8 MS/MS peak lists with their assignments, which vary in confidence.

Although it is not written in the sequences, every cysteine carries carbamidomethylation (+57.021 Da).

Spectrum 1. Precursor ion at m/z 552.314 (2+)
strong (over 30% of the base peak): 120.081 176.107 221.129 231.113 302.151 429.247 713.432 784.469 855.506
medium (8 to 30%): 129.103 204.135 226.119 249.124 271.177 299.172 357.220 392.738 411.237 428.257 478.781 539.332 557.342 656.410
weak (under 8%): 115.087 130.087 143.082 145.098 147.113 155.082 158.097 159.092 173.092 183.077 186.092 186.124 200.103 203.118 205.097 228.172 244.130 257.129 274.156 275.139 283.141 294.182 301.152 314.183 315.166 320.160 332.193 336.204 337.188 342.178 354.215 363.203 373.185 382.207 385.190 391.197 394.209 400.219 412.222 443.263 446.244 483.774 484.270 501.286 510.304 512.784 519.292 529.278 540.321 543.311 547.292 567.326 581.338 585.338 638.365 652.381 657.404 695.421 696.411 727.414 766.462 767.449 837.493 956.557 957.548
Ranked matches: {"FTAAGVKPQGK": 0.99}
Modified residues: none
Explained intensity: 81%
Protein's organism: Homo sapiens
Precursor neutral mass: 1102.613 Da
Labelled peaks: 429.247 = y4 | 231.113 = b2-H2O | 713.432 = y7 | 855.506 = y9 | 302.151 = b3-H2O | 221.129 = a2 | 784.469 = y8 | 120.081 = imm. F | 557.342 = y5 | 428.257 = y9++ | 129.103 = y1-H2O | 249.124 = b2 | 392.738 = y8++ | 411.237 = y4-H2O | 478.781 = y10++ | 226.119 = int. PQ | 204.135 = y2 | 299.172 = int. AAGV | 656.410 = y6 | 357.220 = y7++ | 173.092 = int. TA | 320.160 = b3 | 283.141 = int. PQG | 145.098 = int. TA-CO | 301.152 = int. TAAG | 244.130 = int. TAA | 529.278 = b6-H2O | 115.087 = int. AA-CO | 130.087 = y1-NH3 | 315.166 = y3-NH3 | 200.103 = int. AAG | 412.222 = y4-NH3 | 147.113 = y1 | 363.203 = a4 | 956.557 = y10 | 186.124 = y2-H2O | 143.082 = int. AA | 332.193 = y3 | 696.411 = y7-NH3 | 543.311 = precursor-H2O++ | 391.197 = b4 | 767.449 = y8-NH3 | 354.215 = int. KPQ | 314.183 = y3-H2O | 155.082 = int. TA-H2O | 519.292 = a6 | 547.292 = b6 | 373.185 = b4-H2O | 228.172 = int. VK

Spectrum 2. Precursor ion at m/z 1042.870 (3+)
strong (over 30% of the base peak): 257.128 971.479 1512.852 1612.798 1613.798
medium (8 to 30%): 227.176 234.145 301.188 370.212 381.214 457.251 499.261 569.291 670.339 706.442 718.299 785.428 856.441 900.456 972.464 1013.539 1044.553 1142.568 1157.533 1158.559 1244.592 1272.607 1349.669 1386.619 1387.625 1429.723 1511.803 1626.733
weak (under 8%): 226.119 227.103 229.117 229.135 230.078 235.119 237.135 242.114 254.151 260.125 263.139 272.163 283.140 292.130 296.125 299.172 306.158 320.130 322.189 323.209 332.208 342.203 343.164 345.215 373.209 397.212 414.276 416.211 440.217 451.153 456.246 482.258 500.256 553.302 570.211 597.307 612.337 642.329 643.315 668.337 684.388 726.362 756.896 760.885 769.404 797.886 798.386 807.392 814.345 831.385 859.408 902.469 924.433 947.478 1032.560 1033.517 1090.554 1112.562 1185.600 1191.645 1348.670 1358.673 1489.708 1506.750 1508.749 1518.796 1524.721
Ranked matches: {"QFEGSALGKQLNLKLLDNWDSVTSTFSK": 0.90}
Modified residues: none
Explained intensity: 31%
Protein's organism: Homo sapiens
Precursor neutral mass: 3125.588 Da
Labelled peaks: 1613.798 = y14 iso1 | 971.479 = y9 | 1612.798 = y14 | 670.339 = y6 | 1387.625 = y12 iso1 | 1157.533 = y10 | 1142.568 = b11-NH3 | 856.441 = y8 | 1386.619 = y12 | 569.291 = y5 | 900.456 = b9-H2O | 234.145 = y2 | 381.214 = y3 | 769.404 = y7 | 342.203 = int. LLD | 254.151 = int. SAL-H2O | 798.386 = y14-NH3++ | 456.246 = int. LLDN | 482.258 = y4 | 343.164 = int. LDN | 797.886 = y14-H2O++ | 272.163 = int. SAL

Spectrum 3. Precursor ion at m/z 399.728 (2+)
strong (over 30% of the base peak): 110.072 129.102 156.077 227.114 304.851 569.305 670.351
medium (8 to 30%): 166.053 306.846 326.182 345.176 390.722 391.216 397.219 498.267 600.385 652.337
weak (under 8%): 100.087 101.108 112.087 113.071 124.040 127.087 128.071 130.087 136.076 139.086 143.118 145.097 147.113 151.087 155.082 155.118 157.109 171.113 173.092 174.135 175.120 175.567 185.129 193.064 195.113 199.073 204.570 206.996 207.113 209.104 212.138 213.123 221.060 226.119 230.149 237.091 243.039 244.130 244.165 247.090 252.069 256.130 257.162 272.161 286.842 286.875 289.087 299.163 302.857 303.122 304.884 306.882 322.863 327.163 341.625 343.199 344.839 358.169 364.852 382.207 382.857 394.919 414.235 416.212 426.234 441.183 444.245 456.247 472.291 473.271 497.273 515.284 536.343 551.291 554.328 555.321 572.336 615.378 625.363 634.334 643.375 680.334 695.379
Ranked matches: {"KTATAVAH": 0.99}
Modified residues: none
Explained intensity: 51%
Protein's organism: Homo sapiens
Precursor neutral mass: 797.441 Da
Labelled peaks: 156.077 = y1 | 110.072 = imm. H | 227.114 = y2 | 670.351 = y7 | 569.305 = y6 | 391.216 = precursor-NH3++ | 498.267 = y5 | 326.182 = y3 | 652.337 = y7-H2O | 390.722 = precursor-H2O++ | 397.219 = y4 | 345.176 = int. TATA | 643.375 = b7 | 625.363 = b7-H2O | 209.104 = y2-H2O | 343.199 = int. ATAV | 101.108 = a1 | 230.149 = b2 | 572.336 = b6 | 173.092 = int. TA | 226.119 = int. ATA-H2O | 551.291 = y6-H2O | 145.097 = int. TA-CO | 213.123 = b2-NH3 | 212.138 = b2-H2O | 615.378 = a7 | 171.113 = int. AV | 143.118 = int. AV-CO | 456.247 = b5-NH3 | 554.328 = b6-H2O | 473.271 = b5 | 244.130 = int. ATA | 272.161 = int. TAV | 155.082 = int. TA-H2O

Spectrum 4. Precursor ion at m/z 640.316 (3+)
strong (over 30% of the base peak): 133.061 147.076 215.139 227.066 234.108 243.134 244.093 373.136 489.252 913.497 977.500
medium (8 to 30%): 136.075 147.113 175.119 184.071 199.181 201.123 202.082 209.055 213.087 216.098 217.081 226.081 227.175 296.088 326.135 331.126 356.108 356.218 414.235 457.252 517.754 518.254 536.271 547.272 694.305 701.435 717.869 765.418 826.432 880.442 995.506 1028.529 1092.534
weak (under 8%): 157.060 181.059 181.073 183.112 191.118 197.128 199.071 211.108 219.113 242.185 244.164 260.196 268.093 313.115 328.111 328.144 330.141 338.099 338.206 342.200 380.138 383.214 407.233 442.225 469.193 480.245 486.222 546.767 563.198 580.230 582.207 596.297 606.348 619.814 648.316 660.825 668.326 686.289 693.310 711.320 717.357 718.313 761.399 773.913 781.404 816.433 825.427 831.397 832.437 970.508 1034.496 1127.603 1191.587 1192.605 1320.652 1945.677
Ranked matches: {"DQEIIEVDPDTKEM[Oxidation]LK": 0.99}
Modified residues: oxidation on M14
Explained intensity: 47%
Protein's organism: Homo sapiens
Precursor neutral mass: 1917.926 Da
Labelled peaks: 244.093 = b2 | 373.136 = b3 | 489.252 = y8++ | 977.500 = y8 | 913.497 = y8-CH4SO | 227.066 = b2-NH3 | 356.108 = b3-NH3 | 216.098 = a2 | 147.113 = y1 | 765.418 = y6 | 226.081 = b2-H2O | 1092.534 = y9 | 457.252 = y8-CH4SO++ | 1028.529 = y9-CH4SO | 356.218 = int. EII | 518.254 = y4-H2O | 880.442 = y7 | 536.271 = y4 | 660.825 = y11++ | 711.320 = b6-NH3 | 242.185 = y2-H2O | 1191.587 = y10 | 486.222 = b4 | 717.357 = y12++ | 546.767 = y9++ | 596.297 = y10++ | 383.214 = y6++ | 338.206 = int. EII-H2O | 480.245 = y8-H2O++ | 718.313 = int. PDTKEM[Oxidation] | 407.233 = y3 | 1320.652 = y11 | 1127.603 = y10-CH4SO | 469.193 = b4-NH3 | 773.913 = y13++ | 342.200 = int. IEV | 260.196 = y2

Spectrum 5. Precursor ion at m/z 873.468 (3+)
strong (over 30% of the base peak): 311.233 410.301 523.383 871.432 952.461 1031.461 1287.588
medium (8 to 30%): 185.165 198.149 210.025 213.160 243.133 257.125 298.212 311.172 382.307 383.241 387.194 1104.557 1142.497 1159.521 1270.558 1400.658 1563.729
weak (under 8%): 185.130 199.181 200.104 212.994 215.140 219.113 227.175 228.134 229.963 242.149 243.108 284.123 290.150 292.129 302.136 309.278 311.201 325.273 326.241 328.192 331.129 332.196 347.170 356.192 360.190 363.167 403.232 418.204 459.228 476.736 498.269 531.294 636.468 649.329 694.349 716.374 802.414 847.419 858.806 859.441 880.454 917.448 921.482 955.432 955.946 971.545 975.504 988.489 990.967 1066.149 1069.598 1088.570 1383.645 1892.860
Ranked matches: {"KALVLIAFAQYLQQCPFEDHVK": 0.90}
Modified residues: only the fixed ones
Explained intensity: 31%
Protein's organism: Homo sapiens
Precursor neutral mass: 2617.382 Da
Labelled peaks: 871.432 = y7 | 1031.461 = y8 | 1287.588 = y10 | 1400.658 = y11 | 1270.558 = y10-NH3 | 1159.521 = y9 | 1563.729 = y12 | 383.241 = y3 | 1142.497 = y9-NH3 | 298.212 = int. LIA | 498.269 = y4 | 326.241 = int. LVL | 1383.645 = y11-NH3 | 990.967 = y16++ | 347.170 = int. FAQ | 332.196 = int. IAF | 403.232 = int. IAFA | 363.167 = int. AQY | 1892.860 = y15-NH3 | 290.150 = int. AFA

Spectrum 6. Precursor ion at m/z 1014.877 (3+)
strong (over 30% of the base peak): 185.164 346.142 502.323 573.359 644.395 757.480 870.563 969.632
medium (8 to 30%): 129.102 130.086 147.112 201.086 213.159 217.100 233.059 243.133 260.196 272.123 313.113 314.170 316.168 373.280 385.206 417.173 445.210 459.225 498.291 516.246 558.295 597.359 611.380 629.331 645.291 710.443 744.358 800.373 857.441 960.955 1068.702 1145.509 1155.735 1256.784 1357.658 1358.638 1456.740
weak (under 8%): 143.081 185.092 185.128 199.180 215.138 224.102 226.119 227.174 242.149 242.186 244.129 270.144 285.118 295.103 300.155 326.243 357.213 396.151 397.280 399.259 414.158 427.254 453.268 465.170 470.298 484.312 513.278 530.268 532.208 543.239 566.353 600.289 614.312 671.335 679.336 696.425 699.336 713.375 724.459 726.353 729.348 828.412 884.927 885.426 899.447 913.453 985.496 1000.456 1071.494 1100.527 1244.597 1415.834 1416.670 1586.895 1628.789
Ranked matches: {"[Acetyl]-LCELADLQDKEVGDGTTSVVIIAAELLK": 0.70, "LCELADLQDK[Acetyl]EVGDGTTSVVIIAAELLK": 0.20}
Positional isomers that this scan does not fully resolve.
Protein's organism: Homo sapiens
Precursor neutral mass: 3041.609 Da
Labelled peaks, assuming the first: 969.632 = y9 | 644.395 = y6 | 757.480 = y7 | 573.359 = y5 | 870.563 = y8 | 502.323 = y4 | 185.164 = int. VI-CO | 385.206 = int. IAAE | 147.112 = y1 | 213.159 = int. VI | 373.280 = y3 | 1155.735 = y11 | 1068.702 = y10 | 260.196 = y2 | 314.170 = int. ELA | 1256.784 = y12 | 129.102 = y1-H2O | 130.086 = y1-NH3 | 272.123 = int. VGD | 243.133 = int. EL | 201.086 = int. AE | 300.155 = int. LAD | 484.312 = y4-H2O | 185.128 = int. LA | 215.138 = int. EL-CO | 199.180 = int. II-CO | 242.186 = y2-H2O | 399.259 = int. SVVI | 1586.895 = y16 | 227.174 = int. II | 326.243 = int. VII | 143.081 = int. AA | 244.129 = int. DK | 427.254 = int. AELL | 242.149 = int. LQ | 357.213 = int. KEV | 397.280 = int. VIIA

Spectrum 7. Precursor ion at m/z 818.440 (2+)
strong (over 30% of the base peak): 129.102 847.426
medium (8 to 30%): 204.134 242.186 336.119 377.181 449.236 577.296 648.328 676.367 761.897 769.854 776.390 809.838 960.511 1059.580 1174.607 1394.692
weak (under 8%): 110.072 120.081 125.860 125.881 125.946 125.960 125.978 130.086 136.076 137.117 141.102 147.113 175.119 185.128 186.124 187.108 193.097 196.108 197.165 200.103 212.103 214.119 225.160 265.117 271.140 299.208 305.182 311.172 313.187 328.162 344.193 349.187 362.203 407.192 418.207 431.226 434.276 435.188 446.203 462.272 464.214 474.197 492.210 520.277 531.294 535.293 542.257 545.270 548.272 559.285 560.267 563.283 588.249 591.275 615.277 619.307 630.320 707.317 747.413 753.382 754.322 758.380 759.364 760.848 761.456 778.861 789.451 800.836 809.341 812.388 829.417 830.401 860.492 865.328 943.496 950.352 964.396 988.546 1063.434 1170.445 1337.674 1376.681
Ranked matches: {"IKGYDVIAQAQSGTGK": 0.99}
Modified residues: none
Explained intensity: 74%
Precursor neutral mass: 1634.865 Da
Labelled peaks: 129.102 = y1-H2O | 847.426 = y9 | 1394.692 = y14 | 960.511 = y10 | 449.236 = y5 | 648.328 = y7 | 577.296 = b5 | 761.897 = y15++ | 1059.580 = b10 | 242.186 = b2 | 336.119 = int. GYD | 676.367 = b6 | 1174.607 = y12 | 776.390 = y8 | 204.134 = y2 | 435.188 = int. GYDV | 362.203 = y4 | 759.364 = y8-NH3 | 560.267 = b5-NH3 | 185.128 = int. IA | 136.076 = imm. Y | 305.182 = y3 | 789.451 = b7 | 464.214 = int. KGYD | 559.285 = b5-H2O | 1337.674 = y13 | 434.276 = a4 | 200.103 = int. AQ | 186.124 = y2-H2O | 147.113 = y1 | 299.208 = b3 | 758.380 = y8-H2O | 349.187 = int. KGY | 761.456 = a7 | 431.226 = y5-H2O | 860.492 = b8 | 829.417 = y9-H2O | 1376.681 = y14-H2O | 130.086 = y1-NH3 | 462.272 = b4 | 830.401 = y9-NH3 | 753.382 = y15-NH3++ | 225.160 = b2-NH3 | 313.187 = int. IAQ | 344.193 = y4-H2O | 988.546 = b9 | 187.108 = y2-NH3 | 328.162 = int. QAQ | 630.320 = y7-H2O | 271.140 = int. AQA

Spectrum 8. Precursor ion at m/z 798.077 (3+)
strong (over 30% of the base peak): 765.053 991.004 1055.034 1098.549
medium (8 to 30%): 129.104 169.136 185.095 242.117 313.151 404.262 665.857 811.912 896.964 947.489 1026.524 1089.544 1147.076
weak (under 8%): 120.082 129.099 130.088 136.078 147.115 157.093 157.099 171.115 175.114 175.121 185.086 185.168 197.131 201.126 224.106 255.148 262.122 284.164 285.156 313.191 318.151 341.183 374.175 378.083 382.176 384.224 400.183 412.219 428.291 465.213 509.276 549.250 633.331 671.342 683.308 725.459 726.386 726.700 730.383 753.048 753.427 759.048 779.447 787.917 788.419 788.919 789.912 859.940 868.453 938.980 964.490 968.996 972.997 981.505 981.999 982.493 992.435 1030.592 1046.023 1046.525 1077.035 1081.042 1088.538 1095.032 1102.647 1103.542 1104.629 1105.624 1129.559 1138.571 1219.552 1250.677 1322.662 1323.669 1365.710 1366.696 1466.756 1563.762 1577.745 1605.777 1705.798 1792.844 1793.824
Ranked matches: {"VPSGASTGIYEALELRDNDKTR": 0.99}
Modified residues: none
Explained intensity: 72%
Protein's organism: Homo sapiens
Precursor neutral mass: 2391.209 Da
Labelled peaks: 1098.549 = y20++ | 1055.034 = y19++ | 991.004 = y17++ | 765.053 = y21+++ | 896.964 = y15++ | 947.489 = y16++ | 404.262 = y3 | 1147.076 = y21++ | 1026.524 = y18++ | 811.912 = y13++ | 313.151 = int. PSGA | 1089.544 = y20-H2O++ | 169.136 = a2 | 665.857 = y11++ | 633.331 = y5 | 175.121 = y1 | 197.131 = b2 | 868.453 = y14++ | 1046.525 = y19-NH3++ | 509.276 = y8++ | 400.183 = int. PSGAS | 982.493 = y17-NH3++ | 136.078 = imm. Y | 412.219 = b5 | 730.383 = y12++ | 384.224 = a5 | 341.183 = b4 | 1046.023 = y19-H2O++ | 1138.571 = y21-NH3++ | 284.164 = b3 | 981.999 = y17-H2O++ | 938.980 = y16-NH3++ | 1129.559 = y9-NH3 | 1605.777 = y13-NH3 | 859.940 = y14-NH3++

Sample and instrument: The sample was prepared from Homo sapiens. Fragmentation used: HCD.